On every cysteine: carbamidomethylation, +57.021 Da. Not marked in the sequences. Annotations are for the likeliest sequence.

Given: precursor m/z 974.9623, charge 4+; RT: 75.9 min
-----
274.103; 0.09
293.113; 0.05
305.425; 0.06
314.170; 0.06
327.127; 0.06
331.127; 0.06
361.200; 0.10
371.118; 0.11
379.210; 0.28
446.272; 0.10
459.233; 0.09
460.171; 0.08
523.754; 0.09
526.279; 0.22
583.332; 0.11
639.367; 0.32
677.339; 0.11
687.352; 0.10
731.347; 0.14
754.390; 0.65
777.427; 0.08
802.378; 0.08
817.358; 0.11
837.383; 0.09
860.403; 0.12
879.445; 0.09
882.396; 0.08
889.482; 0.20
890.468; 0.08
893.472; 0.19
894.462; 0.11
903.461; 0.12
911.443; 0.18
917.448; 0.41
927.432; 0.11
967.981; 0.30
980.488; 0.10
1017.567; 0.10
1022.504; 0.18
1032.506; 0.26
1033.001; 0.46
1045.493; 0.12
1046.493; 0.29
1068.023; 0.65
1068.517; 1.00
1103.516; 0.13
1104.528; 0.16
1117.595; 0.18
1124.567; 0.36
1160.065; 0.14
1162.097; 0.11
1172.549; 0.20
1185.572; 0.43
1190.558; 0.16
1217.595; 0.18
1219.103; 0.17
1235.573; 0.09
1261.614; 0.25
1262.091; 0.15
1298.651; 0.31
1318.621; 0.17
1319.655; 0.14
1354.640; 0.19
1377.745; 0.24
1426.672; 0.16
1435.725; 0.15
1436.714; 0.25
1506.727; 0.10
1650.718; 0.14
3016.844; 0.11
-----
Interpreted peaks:
1068.517 y18++ 13C
754.390 b6+
1068.023 y18++
1033.001 y17++ 13C
1185.572 y9+
917.448 b7+
1124.567 y19++
639.367 b5+
1298.651 y10+
967.981 y16++
1046.493 b8+
379.210 b3+
1032.506 y17++
526.279 b4+
1172.549 b10-H2O+
893.472 y7+
1022.504 y8+
1217.595 y21++
911.443 y15++
1318.621 y23++
1190.558 b10+
1104.528 b9+ 13C
1435.725 y11+
1160.065 y20++
1103.516 b9+
583.332 y5+
361.200 b3-H2O+
446.272 y4+
1506.727 y12+
274.103 internal EGS
523.754 b8++
459.233 b7++
802.378 y13-NH3++
314.170 internal LAE
331.127 internal GSAD
293.113 internal YE
Peptide: HQIFLDYEGSADSDALAELNSNAHLYEYFHSLAR, 99%
Molecular formula: C174H250N46O57 | Calculated mass: 3895.8078 Da | Explained intensity: 67% | Cleavages seen: 24 of 33 | Measured neutral mass: 3895.820 Da | Order not fixed by the main ion series: H1-I3, D12-S13, N20-N22, Y28-F29, S31-R34

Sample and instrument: Protease for the digest: trypsin. Fragmentation mode: HCD.